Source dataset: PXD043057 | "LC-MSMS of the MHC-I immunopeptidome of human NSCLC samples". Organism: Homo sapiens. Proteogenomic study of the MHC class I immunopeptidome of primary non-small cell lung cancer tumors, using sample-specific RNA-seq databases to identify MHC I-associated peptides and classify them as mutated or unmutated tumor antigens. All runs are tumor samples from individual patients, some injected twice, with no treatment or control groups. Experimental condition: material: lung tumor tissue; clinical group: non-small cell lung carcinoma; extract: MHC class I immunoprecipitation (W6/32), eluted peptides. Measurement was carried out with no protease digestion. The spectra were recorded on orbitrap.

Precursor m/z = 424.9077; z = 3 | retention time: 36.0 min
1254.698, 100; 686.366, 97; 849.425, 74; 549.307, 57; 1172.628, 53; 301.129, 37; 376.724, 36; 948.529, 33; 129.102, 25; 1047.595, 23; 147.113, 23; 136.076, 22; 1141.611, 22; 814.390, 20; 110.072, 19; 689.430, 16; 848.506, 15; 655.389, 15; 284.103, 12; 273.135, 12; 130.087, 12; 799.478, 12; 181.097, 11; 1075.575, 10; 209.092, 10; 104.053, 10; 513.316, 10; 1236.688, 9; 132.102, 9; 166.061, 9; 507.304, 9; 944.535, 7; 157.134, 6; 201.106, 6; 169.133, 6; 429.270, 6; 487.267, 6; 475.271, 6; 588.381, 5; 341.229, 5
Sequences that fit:
1. QPVMQTKRTAL, probability 99%
Modified residues: none
Elemental formula: C54H97N17O16S
Calculated monoisotopic mass: 1271.7020 Da
Explained intensity: 16%
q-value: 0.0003
Taxon: Homo sapiens
Neutral mass: 1271.701 Da
Fragment annotation:
1254.698, 100 <?>; 686.366, 97 <?>; 849.425, 74 <?>; 549.307, 57 <?>; 1172.628, 53 <?>; 301.129, 37 <?>; 376.724, 36 <?>; 948.529, 33 <y8>; 129.102, 25 <?>; 1047.595, 23 <y9>; 147.113, 23 <?>; 136.076, 22 <?>; 1141.611, 22 <b10>; 814.390, 20 <?>; 110.072, 19 <?>; 689.430, 16 <y6>; 848.506, 15 <?>; 655.389, 15 <?>; 284.103, 12 <?>; 273.135, 12 <?>; 130.087, 12 <?>; 799.478, 12 <y7-H2O>; 181.097, 11 <?>; 1075.575, 10 <?>; 209.092, 10 <b2-NH3>; 104.053, 10 <imm M>; 513.316, 10 <?>; 1236.688, 9 <?>; 132.102, 9 <y1>; 166.061, 9 <?>; 507.304, 9 <?>; 944.535, 7 <?>; 157.134, 6 <?>; 201.106, 6 <?>; 169.133, 6 <?>; 429.270, 6 <?>; 487.267, 6 <?>; 475.271, 6 <?>; 588.381, 5 <y5>; 341.229, 5 <?>